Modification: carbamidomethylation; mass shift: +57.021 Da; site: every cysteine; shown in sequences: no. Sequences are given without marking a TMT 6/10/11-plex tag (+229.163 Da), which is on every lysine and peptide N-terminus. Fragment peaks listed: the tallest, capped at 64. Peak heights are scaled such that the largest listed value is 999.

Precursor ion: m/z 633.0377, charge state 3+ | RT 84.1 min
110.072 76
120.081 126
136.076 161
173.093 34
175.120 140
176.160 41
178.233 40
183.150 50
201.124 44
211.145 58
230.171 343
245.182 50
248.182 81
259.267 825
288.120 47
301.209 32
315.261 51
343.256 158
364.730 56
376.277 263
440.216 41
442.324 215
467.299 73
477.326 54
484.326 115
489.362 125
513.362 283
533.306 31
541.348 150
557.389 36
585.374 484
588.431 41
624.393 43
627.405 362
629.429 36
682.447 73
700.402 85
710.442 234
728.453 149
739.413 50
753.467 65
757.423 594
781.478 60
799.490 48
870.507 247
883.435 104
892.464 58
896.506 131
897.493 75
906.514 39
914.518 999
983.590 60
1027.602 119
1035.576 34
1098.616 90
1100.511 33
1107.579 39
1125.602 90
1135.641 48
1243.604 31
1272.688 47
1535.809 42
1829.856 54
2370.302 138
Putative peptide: IVANTADLIGDTPLVR, 99%
PTMs: only the fixed ones
Molecular formula: C81[13C]4H146N21[15N]O26
Bonds covered: 13 of 15
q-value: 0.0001
Taxon: Bacillus subtilis
Labelled peaks: 175.120 [y1 +R], 484.326 [y4 +PLV], 585.374 [y5 +T], 700.402 [y6 +D], 757.423 [y7 +G], 870.507 [y8 +I], 983.590 [y9 +L], 1098.616 [y10 +D], 343.256 [b1 +I], 442.324 [b2 +V], 513.362 [b3 +A], 627.405 [b4 +N], 728.453 [b5 +T], 799.490 [b6 +A], 914.518 [b7 +D], 1027.602 [b8 +L], 467.299 [y4-NH3], 739.413 [y7-H2O], 710.442 [b5-H2O], 781.478 [b6-H2O], 896.506 [b7-H2O], 897.493 [b7-NH3], 315.261 [a1], 173.093 [internal TA], 183.150 [internal PL-CO], 211.145 [internal PL], 288.120 [internal TAD], 230.171 [intact tag]

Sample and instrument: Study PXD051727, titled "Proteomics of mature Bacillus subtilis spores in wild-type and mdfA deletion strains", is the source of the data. organism=Bacillus subtilis PY79. Conditions of this sample: strain: PY79; material: mature spores; extract: high pH reversed-phase peptide fraction; fraction: 4. Digested with trypsin. Note that the instrument was Orbitrap Fusion.